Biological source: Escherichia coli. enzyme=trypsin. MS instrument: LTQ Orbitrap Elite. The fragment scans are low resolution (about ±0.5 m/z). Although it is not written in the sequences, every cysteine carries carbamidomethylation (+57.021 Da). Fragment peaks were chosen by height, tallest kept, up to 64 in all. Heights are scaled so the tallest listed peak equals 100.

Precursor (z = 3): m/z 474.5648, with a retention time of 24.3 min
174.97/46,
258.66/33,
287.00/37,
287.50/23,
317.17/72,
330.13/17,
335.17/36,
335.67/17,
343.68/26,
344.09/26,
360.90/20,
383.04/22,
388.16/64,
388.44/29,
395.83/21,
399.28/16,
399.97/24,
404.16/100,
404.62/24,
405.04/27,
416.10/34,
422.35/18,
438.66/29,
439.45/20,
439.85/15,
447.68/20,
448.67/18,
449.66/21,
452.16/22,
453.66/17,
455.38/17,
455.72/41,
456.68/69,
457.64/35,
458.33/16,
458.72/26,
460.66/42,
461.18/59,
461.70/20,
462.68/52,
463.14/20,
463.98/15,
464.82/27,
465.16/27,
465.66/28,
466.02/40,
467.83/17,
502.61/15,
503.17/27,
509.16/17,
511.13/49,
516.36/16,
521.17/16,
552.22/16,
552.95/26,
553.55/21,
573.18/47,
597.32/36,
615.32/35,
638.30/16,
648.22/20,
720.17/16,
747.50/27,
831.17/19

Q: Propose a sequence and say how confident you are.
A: AGGGSATLSM(+15.99)GQAAAR (prob. 0.99)

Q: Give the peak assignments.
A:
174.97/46 y1,
258.66/33 y5^2,
287.00/37 none,
287.50/23 none,
317.17/72 y3,
330.13/17 b5,
335.17/36 none,
335.67/17 none,
343.68/26 none,
344.09/26 none,
360.90/20 none,
383.04/22 b6-18,
388.16/64 y4,
388.44/29 none,
395.83/21 none,
399.28/16 none,
399.97/24 none,
404.16/100 y8^2,
404.62/24 none,
405.04/27 none,
416.10/34 b10-18^2,
422.35/18 none,
438.66/29 none,
439.45/20 none,
439.85/15 none,
447.68/20 none,
448.67/18 none,
449.66/21 none,
452.16/22 none,
453.66/17 b11^2,
455.38/17 none,
455.72/41 none,
456.68/69 none,
457.64/35 none,
458.33/16 none,
458.72/26 none,
460.66/42 none,
461.18/59 y9^2,
461.70/20 none,
462.68/52 none,
463.14/20 none,
463.98/15 none,
464.82/27 none,
465.16/27 none,
465.66/28 none,
466.02/40 none,
467.83/17 none,
502.61/15 none,
503.17/27 none,
509.16/17 none,
511.13/49 y10^2,
516.36/16 y5,
521.17/16 none,
552.22/16 none,
552.95/26 none,
553.55/21 b13^2,
573.18/47 y6,
597.32/36 none,
615.32/35 b8,
638.30/16 none,
648.22/20 none,
720.17/16 y7,
747.50/27 none,
831.17/19 none

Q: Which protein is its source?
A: Malate dehydrogenase (mdh, P61891), residues 218 to 233.

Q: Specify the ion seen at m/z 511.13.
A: That peak, m/z 511.13, is y10^2: the last 10 residues (TLSMGQAAAR), charge 2+.